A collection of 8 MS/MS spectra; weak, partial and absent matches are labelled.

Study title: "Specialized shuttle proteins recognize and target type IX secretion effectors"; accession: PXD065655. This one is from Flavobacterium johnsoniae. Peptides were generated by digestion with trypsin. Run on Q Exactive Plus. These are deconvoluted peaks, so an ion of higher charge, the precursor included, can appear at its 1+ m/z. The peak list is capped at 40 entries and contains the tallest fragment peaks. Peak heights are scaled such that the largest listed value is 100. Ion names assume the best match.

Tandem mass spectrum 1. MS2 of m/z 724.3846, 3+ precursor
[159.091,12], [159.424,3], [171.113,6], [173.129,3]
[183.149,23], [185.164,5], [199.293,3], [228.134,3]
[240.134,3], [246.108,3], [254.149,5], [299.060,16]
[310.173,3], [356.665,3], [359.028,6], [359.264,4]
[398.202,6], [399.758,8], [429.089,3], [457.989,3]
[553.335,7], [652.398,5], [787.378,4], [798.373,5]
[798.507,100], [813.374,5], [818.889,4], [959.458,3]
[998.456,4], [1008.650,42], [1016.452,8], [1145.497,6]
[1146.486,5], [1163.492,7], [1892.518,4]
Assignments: y3+ = 359.264, y8+ = 798.507, y8++ = 399.758, y10+ = 1008.650, b2+ = 171.113, b10+ = 959.458, b11+ = 1016.452, b12+ = 1163.492, b3-H2O+ = 240.134, b5-H2O+ = 398.202, b11-H2O+ = 998.456, b12-H2O+ = 1145.497, b12-NH3+ = 1146.486, int SGT = 246.108, int PGV = 254.149, int PGVSVL = 553.335
Shortlist:
* AVSGTVSD(cam)NAGM(ox)PLPGVSVLVK (0.30)

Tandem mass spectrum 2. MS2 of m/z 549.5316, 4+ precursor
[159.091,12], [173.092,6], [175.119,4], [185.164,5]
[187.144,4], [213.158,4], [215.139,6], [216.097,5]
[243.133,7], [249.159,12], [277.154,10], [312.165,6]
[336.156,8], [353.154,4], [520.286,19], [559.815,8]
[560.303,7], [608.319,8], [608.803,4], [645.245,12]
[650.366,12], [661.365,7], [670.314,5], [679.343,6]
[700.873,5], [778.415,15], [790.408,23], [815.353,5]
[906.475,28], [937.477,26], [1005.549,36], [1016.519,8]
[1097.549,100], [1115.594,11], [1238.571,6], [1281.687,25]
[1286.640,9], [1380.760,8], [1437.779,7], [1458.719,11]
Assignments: y7+ = 778.415, y8+ = 906.475, y9+ = 1005.549, y10++ = 559.815, y11+ = 1281.687, y12+ = 1380.760, y13+ = 1437.779, b6+ = 645.245, b8+ = 815.353
Shortlist:
* DKDGNN(deam)LGVYLVQSYRPAGK (0.50)
* DKDGN(deam)NLGVYLVQSYRPAGK (0.40)
Too few site-determining ions to place the modification firmly.

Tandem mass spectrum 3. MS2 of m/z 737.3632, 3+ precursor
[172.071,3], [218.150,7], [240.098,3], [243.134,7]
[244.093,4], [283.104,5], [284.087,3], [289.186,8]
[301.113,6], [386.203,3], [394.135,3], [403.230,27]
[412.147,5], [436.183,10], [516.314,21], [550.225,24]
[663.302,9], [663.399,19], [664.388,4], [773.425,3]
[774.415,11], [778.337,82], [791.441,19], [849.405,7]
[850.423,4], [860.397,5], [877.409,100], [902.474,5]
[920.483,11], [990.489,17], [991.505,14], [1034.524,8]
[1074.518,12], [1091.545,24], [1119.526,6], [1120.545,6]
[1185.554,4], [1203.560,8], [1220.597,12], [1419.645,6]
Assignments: -
Shortlist: unknown

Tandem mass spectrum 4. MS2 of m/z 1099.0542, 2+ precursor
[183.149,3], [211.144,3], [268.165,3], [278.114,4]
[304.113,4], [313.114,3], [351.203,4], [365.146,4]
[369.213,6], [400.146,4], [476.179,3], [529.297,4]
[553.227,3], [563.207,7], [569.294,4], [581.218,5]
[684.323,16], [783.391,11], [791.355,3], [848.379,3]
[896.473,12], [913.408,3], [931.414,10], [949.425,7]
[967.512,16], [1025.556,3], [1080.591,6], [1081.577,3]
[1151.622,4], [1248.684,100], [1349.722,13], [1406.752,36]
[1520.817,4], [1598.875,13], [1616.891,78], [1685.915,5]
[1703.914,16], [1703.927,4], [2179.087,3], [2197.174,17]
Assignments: y5+ = 684.323, y6+ = 783.391, y7+ = 896.473, y8+ = 967.512, y9+ = 1080.591, y10+ = 1151.622, y11+ = 1248.684, y12+ = 1349.722, y13+ = 1406.752, y15+ = 1616.891, y16+ = 1703.927, b3+ = 278.114, b4+ = 365.146, b6+ = 581.218, b8+ = 791.355, b9+ = 848.379, b10+ = 949.425, y15-H2O+ = 1598.875, y16-H2O+ = 1685.915, b5-H2O+ = 476.179, b6-H2O+ = 563.207, b10-H2O+ = 931.414, a6+ = 553.227, int PL-CO = 183.149, int PL = 211.144, int PLG = 268.165, int SES = 304.113, int PLGT = 369.213
Shortlist:
* GGYSESPLGTPALALVD(cam)TYTK (0.20)
* GGYSESPLGTPALALVDTYTK(cam) (0.10)
Too few site-determining ions to place the modification firmly.

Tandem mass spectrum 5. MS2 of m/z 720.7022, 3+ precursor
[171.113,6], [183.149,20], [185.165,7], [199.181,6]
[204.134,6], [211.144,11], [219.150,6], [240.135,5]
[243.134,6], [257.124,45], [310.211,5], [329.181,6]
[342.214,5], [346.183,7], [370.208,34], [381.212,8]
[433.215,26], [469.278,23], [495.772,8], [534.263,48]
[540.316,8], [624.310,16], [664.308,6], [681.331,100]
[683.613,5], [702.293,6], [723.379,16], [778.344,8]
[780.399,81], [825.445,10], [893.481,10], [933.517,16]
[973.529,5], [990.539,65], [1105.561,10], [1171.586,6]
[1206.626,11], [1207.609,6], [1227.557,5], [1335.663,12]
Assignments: -
Shortlist: not identified

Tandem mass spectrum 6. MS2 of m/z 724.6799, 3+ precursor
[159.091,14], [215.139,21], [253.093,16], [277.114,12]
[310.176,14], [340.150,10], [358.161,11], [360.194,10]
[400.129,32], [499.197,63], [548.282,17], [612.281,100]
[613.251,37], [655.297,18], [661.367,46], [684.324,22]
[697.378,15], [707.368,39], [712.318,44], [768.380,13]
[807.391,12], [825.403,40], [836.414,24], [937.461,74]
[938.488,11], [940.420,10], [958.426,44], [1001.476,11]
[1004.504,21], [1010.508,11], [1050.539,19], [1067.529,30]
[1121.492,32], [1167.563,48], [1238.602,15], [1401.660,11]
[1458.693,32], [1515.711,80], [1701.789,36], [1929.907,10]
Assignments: y6+ = 707.368, y7+ = 836.414, y8+ = 937.461, y9+ = 1050.539, b2+ = 215.139, b8+ = 958.426, b9+ = 1121.492, b8-H2O+ = 940.420
Shortlist:
* ITHTFDDQYLTEGENFLK at M+1 (0.90)

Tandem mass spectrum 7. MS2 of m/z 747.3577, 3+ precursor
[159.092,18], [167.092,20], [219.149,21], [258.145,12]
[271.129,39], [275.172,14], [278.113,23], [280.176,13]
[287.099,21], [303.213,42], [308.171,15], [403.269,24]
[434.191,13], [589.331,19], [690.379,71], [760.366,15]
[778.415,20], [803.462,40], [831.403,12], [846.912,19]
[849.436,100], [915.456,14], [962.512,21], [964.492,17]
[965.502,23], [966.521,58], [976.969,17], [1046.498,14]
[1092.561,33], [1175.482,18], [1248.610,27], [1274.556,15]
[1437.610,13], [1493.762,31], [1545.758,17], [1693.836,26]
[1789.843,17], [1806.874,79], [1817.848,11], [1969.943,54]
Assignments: y19++ = 1046.498, b16+ = 1789.843, a2+ = 219.149
Shortlist:
* FVNSKYTQAMEAYGKAMDGK at M+1 (0.45)

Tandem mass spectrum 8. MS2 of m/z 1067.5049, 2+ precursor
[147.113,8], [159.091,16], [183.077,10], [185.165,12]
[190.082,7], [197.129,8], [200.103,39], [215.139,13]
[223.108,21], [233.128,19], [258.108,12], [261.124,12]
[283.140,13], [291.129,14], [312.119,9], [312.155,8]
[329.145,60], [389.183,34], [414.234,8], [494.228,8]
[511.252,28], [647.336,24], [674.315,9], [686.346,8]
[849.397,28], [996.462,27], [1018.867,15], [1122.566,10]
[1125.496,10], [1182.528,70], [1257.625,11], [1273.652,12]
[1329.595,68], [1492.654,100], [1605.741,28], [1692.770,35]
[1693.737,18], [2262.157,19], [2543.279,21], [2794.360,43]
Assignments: y1+ = 147.113, y5+ = 647.336, y7+ = 849.397, y8+ = 996.462, y9+ = 1125.496, y10+ = 1182.528, y11+ = 1329.595, y12+ = 1492.654, y13+ = 1605.741, y14+ = 1692.770, b2+ = 200.103, b3+ = 329.145, b2-NH3+ = 183.077, b3-NH3+ = 312.119, b5-H2O+ = 511.252, int IT-H2O = 197.129, int IT = 215.139, int QE = 258.108
Shortlist:
* AQEISIYFGEFSDND(cam)ITK (0.70)